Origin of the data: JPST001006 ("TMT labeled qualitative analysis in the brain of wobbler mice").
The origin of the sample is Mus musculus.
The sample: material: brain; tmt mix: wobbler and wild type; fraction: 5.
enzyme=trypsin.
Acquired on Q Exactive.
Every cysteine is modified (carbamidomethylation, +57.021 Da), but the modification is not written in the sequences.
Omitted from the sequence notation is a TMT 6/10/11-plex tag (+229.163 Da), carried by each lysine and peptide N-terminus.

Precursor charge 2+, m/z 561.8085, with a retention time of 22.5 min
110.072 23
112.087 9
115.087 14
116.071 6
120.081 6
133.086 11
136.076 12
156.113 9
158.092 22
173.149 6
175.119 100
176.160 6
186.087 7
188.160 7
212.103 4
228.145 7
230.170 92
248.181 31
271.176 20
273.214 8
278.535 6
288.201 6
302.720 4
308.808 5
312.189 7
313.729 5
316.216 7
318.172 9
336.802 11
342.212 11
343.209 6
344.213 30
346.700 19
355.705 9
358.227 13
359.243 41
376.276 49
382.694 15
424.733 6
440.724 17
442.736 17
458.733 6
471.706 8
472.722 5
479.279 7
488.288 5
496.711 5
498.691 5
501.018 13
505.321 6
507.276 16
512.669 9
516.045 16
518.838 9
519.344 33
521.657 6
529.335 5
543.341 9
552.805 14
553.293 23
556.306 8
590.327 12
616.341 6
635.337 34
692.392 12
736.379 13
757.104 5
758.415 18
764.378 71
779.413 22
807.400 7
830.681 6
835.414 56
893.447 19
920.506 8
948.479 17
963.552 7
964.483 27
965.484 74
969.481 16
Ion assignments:
mz,ion
175.119,y1
288.201,y2
359.243,y3
488.288,y4
616.341,y5
779.413,y6
344.213,b1
507.276,b2
635.337,b3
764.378,b4
835.414,b5
158.092,y1-NH3
271.176,y2-NH3
342.212,y3-NH3
316.216,a1
479.279,a2
736.379,a4
552.805,parent-H2O(2+)
553.293,parent-NH3(2+)
112.087,imm(R-NH3)
136.076,imm(Y)
230.170,whole tag
Plausible peptides: {"NYQEALR": 0.99}
Modified residues: only the fixed ones | Chemical formula: C46[13C]4H80N13[15N]O15 | Precursor error: -0.7 ppm | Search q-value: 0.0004 | Protein match: Vacuolar protein sorting-associated protein 11 homolog (Vps11, Q91W86) | Protein positions: 525-531 | Protein's organism: Mus musculus | Observed mass: 1121.602 Da